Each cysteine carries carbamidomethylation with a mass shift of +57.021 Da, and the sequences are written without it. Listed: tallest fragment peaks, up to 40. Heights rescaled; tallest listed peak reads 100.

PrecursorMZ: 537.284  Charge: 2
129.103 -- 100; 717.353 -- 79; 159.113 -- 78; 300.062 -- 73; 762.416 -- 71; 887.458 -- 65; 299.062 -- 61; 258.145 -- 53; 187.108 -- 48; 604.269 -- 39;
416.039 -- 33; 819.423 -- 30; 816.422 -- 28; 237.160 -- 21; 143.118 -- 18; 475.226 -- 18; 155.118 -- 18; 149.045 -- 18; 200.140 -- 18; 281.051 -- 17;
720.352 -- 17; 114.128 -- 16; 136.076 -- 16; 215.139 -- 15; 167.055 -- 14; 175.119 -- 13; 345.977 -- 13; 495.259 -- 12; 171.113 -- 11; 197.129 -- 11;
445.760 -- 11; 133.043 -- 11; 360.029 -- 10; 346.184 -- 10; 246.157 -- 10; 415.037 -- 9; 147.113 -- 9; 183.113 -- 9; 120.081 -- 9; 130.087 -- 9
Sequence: SVAVLEENGR
Confidence in the match: 0.99
Mods: none | Elemental formula: C44H76N14O17 | Calculated mass: 1072.5513 Da | Share of listed intensity explained: 38% | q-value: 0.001 | Protein: Aminotransferase (CD630_36640, Q181R8) | Position in protein: 51-60 | Stretches of unproven order: S1-V2, N8-G9
Ion assignments:
y1 +R: 175.119
y3 +NG: 346.184
y4 +E: 475.226
y5 +E: 604.269
y6 +L: 717.353
y7 +V: 816.422
y8 +A: 887.458
b2 +SV: 187.108
b3 +A: 258.145
a2: 159.113

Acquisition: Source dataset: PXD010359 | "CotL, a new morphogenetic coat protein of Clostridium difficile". Sample origin: Clostridioides difficile 630. Experimental condition: strain: 630; material: spores; extract: total spore proteins, urea 8 M. The proteins had been digested by trypsin. The instrument in this experiment was Q Exactive HF; ions were fragmented by HCD.